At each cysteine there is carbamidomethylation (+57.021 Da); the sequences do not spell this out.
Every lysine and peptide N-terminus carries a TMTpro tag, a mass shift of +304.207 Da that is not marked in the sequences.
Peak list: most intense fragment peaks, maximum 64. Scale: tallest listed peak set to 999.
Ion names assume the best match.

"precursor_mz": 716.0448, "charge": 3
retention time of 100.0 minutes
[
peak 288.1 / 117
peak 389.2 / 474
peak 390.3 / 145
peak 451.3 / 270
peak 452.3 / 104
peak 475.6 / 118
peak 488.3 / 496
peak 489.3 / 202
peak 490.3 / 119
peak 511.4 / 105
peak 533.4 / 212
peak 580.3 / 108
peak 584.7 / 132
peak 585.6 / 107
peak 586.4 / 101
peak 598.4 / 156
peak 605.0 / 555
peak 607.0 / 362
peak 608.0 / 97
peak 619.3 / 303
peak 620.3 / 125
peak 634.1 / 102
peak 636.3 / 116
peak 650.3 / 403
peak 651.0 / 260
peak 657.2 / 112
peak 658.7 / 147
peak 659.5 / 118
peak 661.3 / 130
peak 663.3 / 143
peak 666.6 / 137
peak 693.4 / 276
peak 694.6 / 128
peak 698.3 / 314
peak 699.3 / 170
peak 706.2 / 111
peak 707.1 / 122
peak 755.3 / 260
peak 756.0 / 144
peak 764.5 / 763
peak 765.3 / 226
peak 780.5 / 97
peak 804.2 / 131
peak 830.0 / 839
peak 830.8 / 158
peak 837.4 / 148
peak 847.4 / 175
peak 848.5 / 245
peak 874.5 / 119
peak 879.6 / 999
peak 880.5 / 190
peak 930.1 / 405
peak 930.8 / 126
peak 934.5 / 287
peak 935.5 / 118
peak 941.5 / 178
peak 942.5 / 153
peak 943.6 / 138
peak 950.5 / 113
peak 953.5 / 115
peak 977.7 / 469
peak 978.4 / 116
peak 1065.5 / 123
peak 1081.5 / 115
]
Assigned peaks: 879.6 (b14²⁺) | 830.0 (b13²⁺) | 764.5 (b12²⁺) | 488.3 (y4) | 389.2 (y3) | 977.7 (b16-H2O²⁺) | 930.1 (b15²⁺) | 650.3 (b10²⁺) | 607.0 (b9²⁺) | 619.3 (y5) | 934.5 (y8) | 693.4 (b4) | 533.4 (b8²⁺) | 489.3 (y4 iso1) | 847.4 (y7) | 837.4 (b6) | 390.3 (y3 iso1) | 694.6 (b4 iso1) | 620.3 (y5 iso1) | 1065.5 (b8) | 935.5 (y8 iso1) | 288.1 (y2) | 1081.5 (y9) | 950.5 (b7) | 580.3 (b3) | 780.5 (b5)
Leading candidate: SGMISGLDFSDIMVTIR
Posterior probability: 99%
Calculated mass: 2145.1135 Da
Explained intensity: 57%
Protein match: Electrogenic aspartate/glutamate antiporter SLC25A12, mitochondrial (SLC25A12, O75746)
Taxon: Homo sapiens
Precursor neutral mass: 2145.113 Da
Residues whose order the peaks leave open: S1-M3, D11-I12, I16-R17

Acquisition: Organism: Homo sapiens. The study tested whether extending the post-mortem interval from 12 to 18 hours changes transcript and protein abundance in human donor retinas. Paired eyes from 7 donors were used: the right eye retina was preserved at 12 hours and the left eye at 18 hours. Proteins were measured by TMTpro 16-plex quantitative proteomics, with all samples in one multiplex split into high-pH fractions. Sample conditions: material: retina (macular punch inferior to fovea); mixed in multiplex: post-mortem interval 12 h and 18 h, 7 donors; fraction: high pH fraction 31% acetonitrile. Digest: trypsin. Fragment spectra were generated by CID and measured on Orbitrap Eclipse. Expect fragment mass errors of up to 0.5 m/z.